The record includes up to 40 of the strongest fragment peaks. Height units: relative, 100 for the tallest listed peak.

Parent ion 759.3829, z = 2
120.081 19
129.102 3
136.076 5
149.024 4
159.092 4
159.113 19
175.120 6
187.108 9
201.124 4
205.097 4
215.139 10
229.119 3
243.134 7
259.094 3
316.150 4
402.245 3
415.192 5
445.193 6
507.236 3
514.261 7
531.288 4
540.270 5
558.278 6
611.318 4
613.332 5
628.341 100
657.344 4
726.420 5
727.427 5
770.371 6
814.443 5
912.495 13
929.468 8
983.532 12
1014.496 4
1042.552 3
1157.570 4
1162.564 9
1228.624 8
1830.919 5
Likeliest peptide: FGSGWAWLVVN(-17.03)NGK (0.30) or FGSGWAWLVVNN(-17.03)GK (0.30) or something unlisted (0.40)
The fragments leave the site open.
Fragment ions (first sequence): 120.081 (imm(F)); 129.102 (y1-H2O); 159.092 (imm(W)); 187.108 (y2-NH3); 205.097 (b2); 415.192 (y4); 514.261 (y5); 613.332 (y6); 657.344 (y12++); 726.420 (y7); 912.495 (y8); 983.532 (y9)

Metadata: Sample: Bacillus subtilis subsp. subtilis str. 168. Recorded for this sample: strain: 168. Protease for the digest: trypsin. Instrument of acquisition: Q Exactive.